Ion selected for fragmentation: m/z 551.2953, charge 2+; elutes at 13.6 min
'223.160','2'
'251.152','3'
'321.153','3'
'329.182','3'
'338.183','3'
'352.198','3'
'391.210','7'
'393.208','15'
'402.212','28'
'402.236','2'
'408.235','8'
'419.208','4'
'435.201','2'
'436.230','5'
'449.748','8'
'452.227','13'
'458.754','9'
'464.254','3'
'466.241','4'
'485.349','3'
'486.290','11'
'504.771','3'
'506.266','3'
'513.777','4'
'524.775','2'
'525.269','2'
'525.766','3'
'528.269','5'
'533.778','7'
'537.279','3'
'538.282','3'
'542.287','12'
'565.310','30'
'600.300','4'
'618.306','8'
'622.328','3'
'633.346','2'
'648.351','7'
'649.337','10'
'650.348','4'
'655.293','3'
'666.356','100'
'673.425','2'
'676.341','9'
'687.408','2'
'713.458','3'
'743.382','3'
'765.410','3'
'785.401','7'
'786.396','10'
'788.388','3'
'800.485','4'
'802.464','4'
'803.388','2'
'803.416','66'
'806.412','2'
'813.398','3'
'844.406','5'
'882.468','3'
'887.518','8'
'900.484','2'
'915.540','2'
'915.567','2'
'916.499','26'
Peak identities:
338.183: y2
452.227: y3
565.310: y4
666.356: y5
803.416: y6
402.212: y6^2
916.499: y7
458.754: y7^2
436.230: b4
537.279: b5
321.153: y2-NH3
435.201: y3-NH3
648.351: y5-H2O
649.337: y5-NH3
785.401: y6-H2O
786.396: y6-NH3
393.208: y6-H2O^2
449.748: y7-H2O^2
513.777: y8-H2O^2
419.208: b4-NH3
408.235: a4
542.287: precursor-H2O^2
251.152: int. LH
329.182: int. TLN
352.198: int. LHT
466.241: int. HTLN
What it could be:
- GQLHTLNYR | confident, 99%
Modifications: none | Elemental formula: C48H76N16O14 | Calculated mass: 1100.5727 Da | Mass error: +3.0 ppm | Bonds covered: 6 of 8

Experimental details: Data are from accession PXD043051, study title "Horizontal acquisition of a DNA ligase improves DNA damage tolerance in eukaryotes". The sample material stems from Adineta vaga. Sample details: material: whole animal soluble protein extract. The protease used was trypsin. Instrument for these spectra: timsTOF Pro.